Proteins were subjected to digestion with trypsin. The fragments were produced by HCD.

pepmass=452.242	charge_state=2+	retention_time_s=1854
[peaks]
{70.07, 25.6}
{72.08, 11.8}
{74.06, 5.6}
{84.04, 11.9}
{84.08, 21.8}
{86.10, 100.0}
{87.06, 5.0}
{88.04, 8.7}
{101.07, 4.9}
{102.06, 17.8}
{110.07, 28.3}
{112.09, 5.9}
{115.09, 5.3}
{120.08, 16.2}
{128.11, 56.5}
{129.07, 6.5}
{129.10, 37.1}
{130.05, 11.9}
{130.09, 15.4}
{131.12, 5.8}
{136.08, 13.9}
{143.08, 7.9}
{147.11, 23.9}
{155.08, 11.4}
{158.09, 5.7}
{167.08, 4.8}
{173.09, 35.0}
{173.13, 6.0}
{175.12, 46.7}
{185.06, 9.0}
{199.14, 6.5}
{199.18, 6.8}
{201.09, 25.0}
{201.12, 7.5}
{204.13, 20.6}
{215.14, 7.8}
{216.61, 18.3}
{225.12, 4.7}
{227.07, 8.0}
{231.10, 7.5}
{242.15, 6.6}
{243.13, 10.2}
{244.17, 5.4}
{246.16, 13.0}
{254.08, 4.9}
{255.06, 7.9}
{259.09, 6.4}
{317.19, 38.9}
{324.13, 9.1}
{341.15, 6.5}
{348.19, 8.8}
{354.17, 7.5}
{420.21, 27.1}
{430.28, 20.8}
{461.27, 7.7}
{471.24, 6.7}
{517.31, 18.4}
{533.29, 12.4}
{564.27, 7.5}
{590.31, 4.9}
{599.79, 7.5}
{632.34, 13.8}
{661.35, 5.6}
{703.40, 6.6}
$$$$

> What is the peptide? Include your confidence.
AELEISNK
How sure: secure

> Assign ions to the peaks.
imm(L/I) = 86.10 | y1-H2O = 129.10 | a2 = 173.09 | b2 = 201.09 | y1 = 147.11 | imm(K-NH3) = 84.08 | imm(E) = 102.06 | y1-NH3 = 130.09 | imm(E-H2O) = 84.04 | y3 = 348.19 | y4 = 461.27 | y6 = 703.40 | imm(N) = 87.06 | y5 = 590.31

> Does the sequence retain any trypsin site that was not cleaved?
Zero.

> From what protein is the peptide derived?
Sickle tail protein (Skt, A2AQ25), residues 681 to 688; it is shared, with other genes numbering 1.